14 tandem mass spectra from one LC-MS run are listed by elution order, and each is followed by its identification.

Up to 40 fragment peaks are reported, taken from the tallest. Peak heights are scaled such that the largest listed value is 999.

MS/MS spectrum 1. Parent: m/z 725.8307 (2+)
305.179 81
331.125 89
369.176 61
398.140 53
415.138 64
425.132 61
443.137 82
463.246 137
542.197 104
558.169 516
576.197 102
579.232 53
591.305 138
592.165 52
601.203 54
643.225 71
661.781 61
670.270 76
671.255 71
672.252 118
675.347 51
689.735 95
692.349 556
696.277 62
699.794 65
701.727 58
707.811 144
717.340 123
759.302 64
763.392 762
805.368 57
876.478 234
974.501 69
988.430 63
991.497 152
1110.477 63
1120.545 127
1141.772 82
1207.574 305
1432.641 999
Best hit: QDSEDLATQSAASK
Est. probability: 0.99
Matched intensity: 56%
Peak identities:
305.179 81 y3
331.125 89 b3
369.176 61 unassigned
398.140 53 unassigned
415.138 64 unassigned
425.132 61 unassigned
443.137 82 b4-NH3
463.246 137 y5
542.197 104 unassigned
558.169 516 b5-NH3
576.197 102 unassigned
579.232 53 unassigned
591.305 138 y6
592.165 52 unassigned
601.203 54 unassigned
643.225 71 unassigned
661.781 61 unassigned
670.270 76 b6-H2O
671.255 71 b6-NH3
672.252 118 unassigned
675.347 51 unassigned
689.735 95 unassigned
692.349 556 y7
696.277 62 unassigned
699.794 65 unassigned
701.727 58 unassigned
707.811 144 unassigned
717.340 123 unassigned
759.302 64 b7
763.392 762 y8
805.368 57 unassigned
876.478 234 y9
974.501 69 unassigned
988.430 63 b9
991.497 152 y10
1110.477 63 unassigned
1120.545 127 y11
1141.772 82 unassigned
1207.574 305 y12
1432.641 999 unassigned

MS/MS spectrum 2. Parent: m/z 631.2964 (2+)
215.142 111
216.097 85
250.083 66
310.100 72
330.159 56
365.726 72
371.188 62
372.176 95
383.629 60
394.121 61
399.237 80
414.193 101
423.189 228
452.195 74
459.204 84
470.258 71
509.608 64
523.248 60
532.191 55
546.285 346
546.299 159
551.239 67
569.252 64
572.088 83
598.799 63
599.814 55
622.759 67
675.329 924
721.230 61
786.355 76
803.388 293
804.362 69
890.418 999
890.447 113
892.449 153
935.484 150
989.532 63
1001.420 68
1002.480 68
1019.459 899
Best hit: ELESQEEELR
Est. probability: 0.99
Matched intensity: 62%
Peak identities:
215.142 111 unassigned
216.097 85 internal-SQ
250.083 66 unassigned
310.100 72 unassigned
330.159 56 unassigned
365.726 72 unassigned
371.188 62 unassigned
372.176 95 b3
383.629 60 unassigned
394.121 61 unassigned
399.237 80 y3-H2O
414.193 101 unassigned
423.189 228 unassigned
452.195 74 unassigned
459.204 84 b4
470.258 71 unassigned
509.608 64 unassigned
523.248 60 unassigned
532.191 55 unassigned
546.285 346 y4
546.299 159 unassigned
551.239 67 unassigned
569.252 64 b5-H2O
572.088 83 unassigned
598.799 63 unassigned
599.814 55 unassigned
622.759 67 unassigned
675.329 924 y5
721.230 61 unassigned
786.355 76 y6-NH3
803.388 293 y6
804.362 69 unassigned
890.418 999 y7
890.447 113 unassigned
892.449 153 unassigned
935.484 150 unassigned
989.532 63 unassigned
1001.420 68 unassigned
1002.480 68 unassigned
1019.459 899 y8

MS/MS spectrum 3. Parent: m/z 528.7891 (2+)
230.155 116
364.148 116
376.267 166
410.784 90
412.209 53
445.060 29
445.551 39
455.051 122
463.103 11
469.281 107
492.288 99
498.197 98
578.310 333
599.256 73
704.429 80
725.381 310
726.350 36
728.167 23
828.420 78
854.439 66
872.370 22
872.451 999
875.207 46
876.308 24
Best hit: AIFFSDTKK
Est. probability: 0.90
Matched intensity: 54%
Peak identities:
230.155 116 unassigned
364.148 116 unassigned
376.267 166 unassigned
410.784 90 unassigned
412.209 53 unassigned
445.060 29 unassigned
445.551 39 unassigned
455.051 122 unassigned
463.103 11 unassigned
469.281 107 unassigned
492.288 99 unassigned
498.197 98 unassigned
578.310 333 y5
599.256 73 unassigned
704.429 80 unassigned
725.381 310 y6
726.350 36 unassigned
728.167 23 unassigned
828.420 78 unassigned
854.439 66 y7-H2O
872.370 22 unassigned
872.451 999 y7
875.207 46 unassigned
876.308 24 unassigned

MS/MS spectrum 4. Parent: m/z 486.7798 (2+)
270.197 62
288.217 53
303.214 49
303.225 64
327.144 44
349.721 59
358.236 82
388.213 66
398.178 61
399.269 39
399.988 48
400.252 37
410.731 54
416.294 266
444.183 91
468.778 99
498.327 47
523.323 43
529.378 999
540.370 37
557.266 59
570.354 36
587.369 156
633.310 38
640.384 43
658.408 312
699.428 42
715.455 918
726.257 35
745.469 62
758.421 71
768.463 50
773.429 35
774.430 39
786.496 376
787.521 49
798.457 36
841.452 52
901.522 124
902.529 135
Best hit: ADAWLLRK
Est. probability: 0.90
Matched intensity: 64%
Peak identities:
270.197 62 unassigned
288.217 53 unassigned
303.214 49 y2
303.225 64 unassigned
327.144 44 unassigned
349.721 59 y5-NH3++
358.236 82 y5++
388.213 66 unassigned
398.178 61 unassigned
399.269 39 y3-NH3
399.988 48 unassigned
400.252 37 unassigned
410.731 54 unassigned
416.294 266 y3
444.183 91 b4
468.778 99 unassigned
498.327 47 unassigned
523.323 43 unassigned
529.378 999 y4
540.370 37 unassigned
557.266 59 b5
570.354 36 unassigned
587.369 156 unassigned
633.310 38 unassigned
640.384 43 unassigned
658.408 312 unassigned
699.428 42 unassigned
715.455 918 y5
726.257 35 unassigned
745.469 62 unassigned
758.421 71 unassigned
768.463 50 unassigned
773.429 35 unassigned
774.430 39 unassigned
786.496 376 y6
787.521 49 unassigned
798.457 36 unassigned
841.452 52 unassigned
901.522 124 y7
902.529 135 y7 isotope

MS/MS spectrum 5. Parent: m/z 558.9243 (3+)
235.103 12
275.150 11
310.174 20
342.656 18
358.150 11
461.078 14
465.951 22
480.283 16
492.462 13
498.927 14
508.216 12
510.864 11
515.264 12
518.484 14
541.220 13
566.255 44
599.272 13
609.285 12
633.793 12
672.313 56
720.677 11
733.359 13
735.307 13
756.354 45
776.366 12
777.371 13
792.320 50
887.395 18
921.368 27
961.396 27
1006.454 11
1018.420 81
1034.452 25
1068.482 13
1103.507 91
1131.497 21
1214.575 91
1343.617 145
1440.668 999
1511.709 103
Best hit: YAPEEGNRYDGIYK
Est. probability: 0.90
Matched intensity: 69%
Peak identities:
235.103 12 b2
275.150 11 unassigned
310.174 20 y2
342.656 18 unassigned
358.150 11 unassigned
461.078 14 unassigned
465.951 22 unassigned
480.283 16 y4
492.462 13 unassigned
498.927 14 unassigned
508.216 12 unassigned
510.864 11 unassigned
515.264 12 unassigned
518.484 14 unassigned
541.220 13 unassigned
566.255 44 unassigned
599.272 13 y10-NH3++
609.285 12 unassigned
633.793 12 unassigned
672.313 56 y11++
720.677 11 unassigned
733.359 13 unassigned
735.307 13 unassigned
756.354 45 y13++
776.366 12 unassigned
777.371 13 unassigned
792.320 50 unassigned
887.395 18 unassigned
921.368 27 unassigned
961.396 27 unassigned
1006.454 11 unassigned
1018.420 81 unassigned
1034.452 25 unassigned
1068.482 13 unassigned
1103.507 91 unassigned
1131.497 21 unassigned
1214.575 91 y10
1343.617 145 y11
1440.668 999 y12
1511.709 103 y13

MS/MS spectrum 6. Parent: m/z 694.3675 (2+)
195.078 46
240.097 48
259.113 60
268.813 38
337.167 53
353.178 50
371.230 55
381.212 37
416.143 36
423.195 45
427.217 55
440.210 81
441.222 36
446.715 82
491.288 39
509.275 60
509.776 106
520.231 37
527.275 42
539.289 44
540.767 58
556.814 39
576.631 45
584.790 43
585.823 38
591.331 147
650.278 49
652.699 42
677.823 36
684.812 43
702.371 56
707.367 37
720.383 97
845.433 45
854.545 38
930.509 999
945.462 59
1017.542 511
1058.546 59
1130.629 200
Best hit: EQLSPLETTLEK
Est. probability: 0.90
Matched intensity: 65%
Peak identities:
195.078 46 unassigned
240.097 48 b2-H2O
259.113 60 unassigned
268.813 38 unassigned
337.167 53 unassigned
353.178 50 b3-H2O
371.230 55 y3-H2O
381.212 37 unassigned
416.143 36 unassigned
423.195 45 unassigned
427.217 55 internal-SPLE
440.210 81 b4-H2O
441.222 36 unassigned
446.715 82 unassigned
491.288 39 unassigned
509.275 60 y9++
509.776 106 unassigned
520.231 37 unassigned
527.275 42 unassigned
539.289 44 unassigned
540.767 58 unassigned
556.814 39 y10-H2O++
576.631 45 unassigned
584.790 43 unassigned
585.823 38 unassigned
591.331 147 y5
650.278 49 unassigned
652.699 42 unassigned
677.823 36 unassigned
684.812 43 unassigned
702.371 56 y6-H2O
707.367 37 unassigned
720.383 97 y6
845.433 45 unassigned
854.545 38 unassigned
930.509 999 y8
945.462 59 unassigned
1017.542 511 y9
1058.546 59 unassigned
1130.629 200 y10

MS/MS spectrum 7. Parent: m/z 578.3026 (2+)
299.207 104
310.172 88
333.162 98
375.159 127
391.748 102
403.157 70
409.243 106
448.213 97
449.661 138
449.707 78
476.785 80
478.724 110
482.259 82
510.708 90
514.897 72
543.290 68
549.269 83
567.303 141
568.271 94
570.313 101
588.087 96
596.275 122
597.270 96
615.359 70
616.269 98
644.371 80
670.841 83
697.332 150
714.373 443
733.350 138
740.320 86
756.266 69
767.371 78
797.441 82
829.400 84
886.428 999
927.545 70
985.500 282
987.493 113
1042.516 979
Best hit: IGVGDFGTVYK
Est. probability: 0.99
Matched intensity: 51%
Peak identities:
299.207 104 unassigned
310.172 88 y2
333.162 98 unassigned
375.159 127 unassigned
391.748 102 unassigned
403.157 70 unassigned
409.243 106 y3
448.213 97 unassigned
449.661 138 unassigned
449.707 78 unassigned
476.785 80 unassigned
478.724 110 unassigned
482.259 82 unassigned
510.708 90 unassigned
514.897 72 unassigned
543.290 68 unassigned
549.269 83 unassigned
567.303 141 y5
568.271 94 unassigned
570.313 101 unassigned
588.087 96 unassigned
596.275 122 unassigned
597.270 96 unassigned
615.359 70 unassigned
616.269 98 unassigned
644.371 80 unassigned
670.841 83 unassigned
697.332 150 unassigned
714.373 443 y6
733.350 138 unassigned
740.320 86 unassigned
756.266 69 unassigned
767.371 78 unassigned
797.441 82 unassigned
829.400 84 y7
886.428 999 y8
927.545 70 unassigned
985.500 282 y9
987.493 113 unassigned
1042.516 979 y10

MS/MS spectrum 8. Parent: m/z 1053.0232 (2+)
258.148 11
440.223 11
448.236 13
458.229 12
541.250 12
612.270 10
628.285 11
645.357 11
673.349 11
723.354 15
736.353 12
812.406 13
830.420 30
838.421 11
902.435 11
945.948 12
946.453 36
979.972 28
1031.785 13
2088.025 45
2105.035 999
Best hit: TLSEQLSAITSTHTMEVEK
Est. probability: 0.90
Matched intensity: 85%
Peak identities:
258.148 11 y2-H2O
440.223 11 unassigned
448.236 13 unassigned
458.229 12 unassigned
541.250 12 b5-H2O
612.270 10 unassigned
628.285 11 unassigned
645.357 11 unassigned
673.349 11 unassigned
723.354 15 unassigned
736.353 12 y6
812.406 13 b8-H2O
830.420 30 b8
838.421 11 unassigned
902.435 11 y16++
945.948 12 y17++
946.453 36 unassigned
979.972 28 b18++
1031.785 13 unassigned
2088.025 45 unassigned
2105.035 999 precursor

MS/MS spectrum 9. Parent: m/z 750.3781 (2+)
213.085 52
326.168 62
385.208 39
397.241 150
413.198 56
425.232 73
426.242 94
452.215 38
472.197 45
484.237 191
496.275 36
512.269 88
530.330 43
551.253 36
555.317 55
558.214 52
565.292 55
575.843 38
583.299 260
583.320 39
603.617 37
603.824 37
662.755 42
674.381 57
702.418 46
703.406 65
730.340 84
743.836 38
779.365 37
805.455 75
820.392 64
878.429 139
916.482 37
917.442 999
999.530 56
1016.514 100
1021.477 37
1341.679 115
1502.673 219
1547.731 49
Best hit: ASPDLVPVGDWTSR
Est. probability: 0.90
Matched intensity: 51%
Peak identities:
213.085 52 internal-PD
326.168 62 internal-PDL
385.208 39 unassigned
397.241 150 unassigned
413.198 56 internal-SPDL
425.232 73 unassigned
426.242 94 unassigned
452.215 38 unassigned
472.197 45 unassigned
484.237 191 b5
496.275 36 unassigned
512.269 88 unassigned
530.330 43 unassigned
551.253 36 unassigned
555.317 55 unassigned
558.214 52 unassigned
565.292 55 y10++
575.843 38 unassigned
583.299 260 b6
583.320 39 unassigned
603.617 37 unassigned
603.824 37 unassigned
662.755 42 unassigned
674.381 57 unassigned
702.418 46 unassigned
703.406 65 unassigned
730.340 84 unassigned
743.836 38 unassigned
779.365 37 unassigned
805.455 75 unassigned
820.392 64 y7
878.429 139 unassigned
916.482 37 unassigned
917.442 999 y8
999.530 56 unassigned
1016.514 100 y9
1021.477 37 unassigned
1341.679 115 y12
1502.673 219 unassigned
1547.731 49 unassigned

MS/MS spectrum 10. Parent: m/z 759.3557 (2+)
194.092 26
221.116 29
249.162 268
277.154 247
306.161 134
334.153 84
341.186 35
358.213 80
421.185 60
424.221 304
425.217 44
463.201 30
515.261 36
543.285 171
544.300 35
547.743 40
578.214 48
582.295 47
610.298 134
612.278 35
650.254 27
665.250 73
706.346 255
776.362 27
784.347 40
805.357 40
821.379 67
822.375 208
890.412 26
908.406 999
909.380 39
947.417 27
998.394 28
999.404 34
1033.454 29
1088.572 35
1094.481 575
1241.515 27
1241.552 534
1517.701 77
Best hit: YLFWSDYGQNPK
Est. probability: 0.99
Matched intensity: 81%
Peak identities:
194.092 26 unassigned
221.116 29 unassigned
249.162 268 a2
277.154 247 b2
306.161 134 internal-FW-CO
334.153 84 internal-FW
341.186 35 y3-NH3
358.213 80 y3
421.185 60 internal-FWS
424.221 304 b3
425.217 44 unassigned
463.201 30 unassigned
515.261 36 unassigned
543.285 171 y5
544.300 35 unassigned
547.743 40 y9++
578.214 48 unassigned
582.295 47 unassigned
610.298 134 b4
612.278 35 y10-H2O++
650.254 27 unassigned
665.250 73 unassigned
706.346 255 y6
776.362 27 unassigned
784.347 40 unassigned
805.357 40 unassigned
821.379 67 y7
822.375 208 unassigned
890.412 26 unassigned
908.406 999 y8
909.380 39 unassigned
947.417 27 unassigned
998.394 28 unassigned
999.404 34 unassigned
1033.454 29 unassigned
1088.572 35 unassigned
1094.481 575 y9
1241.515 27 unassigned
1241.552 534 y10
1517.701 77 precursor

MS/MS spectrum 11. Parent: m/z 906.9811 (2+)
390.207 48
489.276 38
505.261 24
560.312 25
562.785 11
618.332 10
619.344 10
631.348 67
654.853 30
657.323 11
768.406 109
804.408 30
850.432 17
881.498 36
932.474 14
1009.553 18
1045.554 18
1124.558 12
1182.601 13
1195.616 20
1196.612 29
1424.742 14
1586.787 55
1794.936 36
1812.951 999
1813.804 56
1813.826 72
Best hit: LLYDLADQLHAAVGASR
Est. probability: 0.99
Matched intensity: 89%
Peak identities:
390.207 48 y4
489.276 38 y5
505.261 24 b4
560.312 25 y6
562.785 11 y11++
618.332 10 b11-H2O++
619.344 10 unassigned
631.348 67 y7
654.853 30 y13++
657.323 11 unassigned
768.406 109 y8
804.408 30 b7
850.432 17 y16++
881.498 36 y9
932.474 14 b8
1009.553 18 y10
1045.554 18 b9
1124.558 12 y11
1182.601 13 b10
1195.616 20 y12
1196.612 29 y12 isotope
1424.742 14 unassigned
1586.787 55 y15
1794.936 36 unassigned
1812.951 999 precursor
1813.804 56 unassigned
1813.826 72 unassigned

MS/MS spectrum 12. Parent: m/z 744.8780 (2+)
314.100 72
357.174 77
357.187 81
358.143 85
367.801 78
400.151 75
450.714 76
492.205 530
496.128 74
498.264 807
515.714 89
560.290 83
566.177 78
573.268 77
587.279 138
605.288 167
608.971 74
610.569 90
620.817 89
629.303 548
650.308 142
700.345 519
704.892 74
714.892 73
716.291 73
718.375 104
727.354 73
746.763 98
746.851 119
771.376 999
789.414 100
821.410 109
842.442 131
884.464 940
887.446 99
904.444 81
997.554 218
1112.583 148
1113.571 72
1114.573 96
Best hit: TFQDILAAMPEPR
Est. probability: 0.99
Matched intensity: 73%
Peak identities:
314.100 72 unassigned
357.174 77 internal-QDI
357.187 81 unassigned
358.143 85 internal-MPE
367.801 78 unassigned
400.151 75 unassigned
450.714 76 unassigned
492.205 530 b4
496.128 74 unassigned
498.264 807 y4
515.714 89 unassigned
560.290 83 unassigned
566.177 78 unassigned
573.268 77 unassigned
587.279 138 b5-H2O
605.288 167 b5
608.971 74 unassigned
610.569 90 unassigned
620.817 89 y11++
629.303 548 y5
650.308 142 unassigned
700.345 519 y6
704.892 74 unassigned
714.892 73 unassigned
716.291 73 unassigned
718.375 104 b6
727.354 73 unassigned
746.763 98 unassigned
746.851 119 unassigned
771.376 999 y7
789.414 100 b7
821.410 109 unassigned
842.442 131 b8-H2O
884.464 940 y8
887.446 99 unassigned
904.444 81 unassigned
997.554 218 y9
1112.583 148 y10
1113.571 72 unassigned
1114.573 96 unassigned

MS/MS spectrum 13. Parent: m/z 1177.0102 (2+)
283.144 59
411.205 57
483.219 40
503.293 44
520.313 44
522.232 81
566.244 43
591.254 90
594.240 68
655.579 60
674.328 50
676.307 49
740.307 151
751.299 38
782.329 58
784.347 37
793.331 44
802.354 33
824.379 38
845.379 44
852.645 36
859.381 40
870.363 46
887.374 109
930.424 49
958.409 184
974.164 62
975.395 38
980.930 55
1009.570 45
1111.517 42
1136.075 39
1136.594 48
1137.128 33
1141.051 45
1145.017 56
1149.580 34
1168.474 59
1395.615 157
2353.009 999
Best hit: FM[+15.9949]VQSMFAPTDTSDM[+15.9949]EAVWK
Est. probability: 0.90
Matched intensity: 59%
Peak identities:
283.144 59 unassigned
411.205 57 unassigned
483.219 40 unassigned
503.293 44 y4
520.313 44 unassigned
522.232 81 b4
566.244 43 unassigned
591.254 90 b5-H2O
594.240 68 unassigned
655.579 60 unassigned
674.328 50 unassigned
676.307 49 b6-CH4SO
740.307 151 b6
751.299 38 unassigned
782.329 58 unassigned
784.347 37 unassigned
793.331 44 unassigned
802.354 33 unassigned
824.379 38 unassigned
845.379 44 unassigned
852.645 36 unassigned
859.381 40 a7
870.363 46 unassigned
887.374 109 b7
930.424 49 unassigned
958.409 184 b8
974.164 62 unassigned
975.395 38 unassigned
980.930 55 unassigned
1009.570 45 unassigned
1111.517 42 unassigned
1136.075 39 unassigned
1136.594 48 unassigned
1137.128 33 unassigned
1141.051 45 unassigned
1145.017 56 unassigned
1149.580 34 unassigned
1168.474 59 precursor-NH3++
1395.615 157 y12
2353.009 999 precursor

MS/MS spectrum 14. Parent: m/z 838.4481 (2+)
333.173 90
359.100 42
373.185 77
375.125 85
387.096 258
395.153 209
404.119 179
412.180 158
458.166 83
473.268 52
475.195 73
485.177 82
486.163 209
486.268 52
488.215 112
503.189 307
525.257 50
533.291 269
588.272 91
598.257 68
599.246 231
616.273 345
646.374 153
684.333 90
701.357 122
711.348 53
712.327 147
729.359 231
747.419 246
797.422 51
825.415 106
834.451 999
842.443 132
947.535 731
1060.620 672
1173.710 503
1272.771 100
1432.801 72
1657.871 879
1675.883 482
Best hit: QDC[+57.0215]VLLLSTISLGEK
Est. probability: 0.99
Matched intensity: 79%
Peak identities:
333.173 90 y3
359.100 42 unassigned
373.185 77 unassigned
375.125 85 unassigned
387.096 258 b3-NH3
395.153 209 unassigned
404.119 179 b3
412.180 158 unassigned
458.166 83 unassigned
473.268 52 unassigned
475.195 73 a4
485.177 82 b4-H2O
486.163 209 b4-NH3
486.268 52 internal-C[+57.0215]VLL
488.215 112 internal-DC[+57.0215]VL
503.189 307 b4
525.257 50 unassigned
533.291 269 y5
588.272 91 unassigned
598.257 68 b5-H2O
599.246 231 b5-NH3
616.273 345 b5
646.374 153 y6
684.333 90 unassigned
701.357 122 a6
711.348 53 b6-H2O
712.327 147 b6-NH3
729.359 231 b6
747.419 246 y7
797.422 51 unassigned
825.415 106 b7-NH3
834.451 999 y8
842.443 132 b7
947.535 731 y9
1060.620 672 y10
1173.710 503 y11
1272.771 100 y12
1432.801 72 y13
1657.871 879 unassigned
1675.883 482 precursor

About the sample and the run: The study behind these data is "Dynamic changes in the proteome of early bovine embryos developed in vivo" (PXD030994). Taxonomy: Bos taurus. The proteins underwent trypsin digestion. The spectra were recorded on timsTOF Pro.